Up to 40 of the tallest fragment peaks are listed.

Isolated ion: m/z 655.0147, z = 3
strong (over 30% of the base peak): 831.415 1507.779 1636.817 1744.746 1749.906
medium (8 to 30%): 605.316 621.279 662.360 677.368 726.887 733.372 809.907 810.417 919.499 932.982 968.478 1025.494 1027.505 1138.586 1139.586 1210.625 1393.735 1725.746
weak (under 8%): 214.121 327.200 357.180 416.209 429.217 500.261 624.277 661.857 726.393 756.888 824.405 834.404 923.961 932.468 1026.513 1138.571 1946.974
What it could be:
- VNIEGGAIALGHPLGASGC(+71.04)R, 99%
PTMs: propionamide on C19; Chemical formula: C83H139N27O26S; Theoretical neutral mass: 1962.0105 Da; Error: +6.0 ppm; Explained intensity: 66%; Backbone bonds with an ion: 12 of 19; Neutral mass: 1962.022 Da; Order taken from the database: P13-L14, G15-R20
Assigned peaks: y(6) 621.28 | y(8) 831.42 | y(8)++ 416.21 | y(9) 968.48 | y(10) 1025.49 | y(11) 1138.57 | y(12)++ 605.32 | y(13)++ 661.86 | y(14) 1393.74 | y(16) 1507.78 | y(17) 1636.82 | y(18) 1749.91 | y(19)++ 932.47 | b(2) 214.12 | b(3) 327.20 | y(17)-H2O++ 809.91 | y(17)-NH3++ 810.42 | y(19)-NH3++ 923.96 | internal-NIE 357.18

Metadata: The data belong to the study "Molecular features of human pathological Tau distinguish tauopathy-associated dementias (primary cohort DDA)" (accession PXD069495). Taxonomy: Homo sapiens. Experimental condition: material: cerebral cortex; clinical group: chronic traumatic encephalopathy; extract: sarkosyl-insoluble fraction. The protease here was trypsin. The instrument was timsTOF Pro.